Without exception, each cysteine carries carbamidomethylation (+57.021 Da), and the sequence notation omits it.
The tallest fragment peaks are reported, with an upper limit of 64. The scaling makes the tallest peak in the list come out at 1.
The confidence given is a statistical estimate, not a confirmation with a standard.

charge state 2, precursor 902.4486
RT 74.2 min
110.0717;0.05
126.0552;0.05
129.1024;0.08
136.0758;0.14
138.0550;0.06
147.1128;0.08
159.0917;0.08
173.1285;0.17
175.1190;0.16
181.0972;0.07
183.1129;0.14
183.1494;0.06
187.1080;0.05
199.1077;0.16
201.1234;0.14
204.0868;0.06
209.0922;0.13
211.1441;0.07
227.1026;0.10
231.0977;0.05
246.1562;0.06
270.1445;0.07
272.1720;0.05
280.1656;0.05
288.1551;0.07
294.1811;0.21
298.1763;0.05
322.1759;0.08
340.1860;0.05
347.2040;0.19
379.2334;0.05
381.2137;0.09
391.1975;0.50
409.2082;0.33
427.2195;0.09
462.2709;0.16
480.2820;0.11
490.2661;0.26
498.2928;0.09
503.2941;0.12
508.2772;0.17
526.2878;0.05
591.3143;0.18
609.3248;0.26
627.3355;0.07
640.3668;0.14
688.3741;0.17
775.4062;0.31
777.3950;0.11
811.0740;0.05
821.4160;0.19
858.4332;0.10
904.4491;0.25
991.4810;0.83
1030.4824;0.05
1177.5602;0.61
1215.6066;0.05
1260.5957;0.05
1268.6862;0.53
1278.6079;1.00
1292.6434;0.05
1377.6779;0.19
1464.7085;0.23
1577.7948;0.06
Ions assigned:
- y1 +R, 175.12
- y2 +A, 246.16
- y3 +T, 347.20
- y5 +GV, 503.29
- y7 +GQ, 688.37
- y8 +S, 775.41
- y9 +E, 904.45
- y10 +S, 991.48
- y11 +W, 1177.56
- y12 +T, 1278.61
- y13 +V, 1377.68
- y14 +S, 1464.71
- y15 +L, 1577.79
- b2 +EP, 227.10
- b3 +L, 340.19
- b4 +S, 427.22
- b5 +V, 526.29
- b6 +T, 627.34
- y12-H2O, 1260.60
- b2-H2O, 209.09
- b3-H2O, 322.18
- b4-H2O, 409.21
- b5-H2O, 508.28
- b6-H2O, 609.32
- a2, 199.11
- a5, 498.29
- int. LS-CO, 173.13
- int. LS-H2O, 183.11
- int. PL-CO, 183.15
- int. SV, 187.11
- int. LS, 201.12
- int. PL, 211.14
- int. SVT-H2O, 270.14
- int. PLS-H2O, 280.17
- int. SVT, 288.16
- int. PLS, 298.18
- imm(W), 159.09
First choice: EPLSVTWSESGQGVTAR
Conf.: 0.99
PTMs: none | Calculated mass: 1802.8799 Da | Precursor error: +1.5 ppm | Explained intensity: 66% | Species: Homo sapiens | Precursor neutral mass: 1802.883 Da | Residues the ladder does not order: E1-P2, G11-Q12, G13-V14

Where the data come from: The sample comes from Homo sapiens. Conditions of this sample: material: saliva; clinical group: healthy; fraction: 6. Note that fragmentation was by HCD.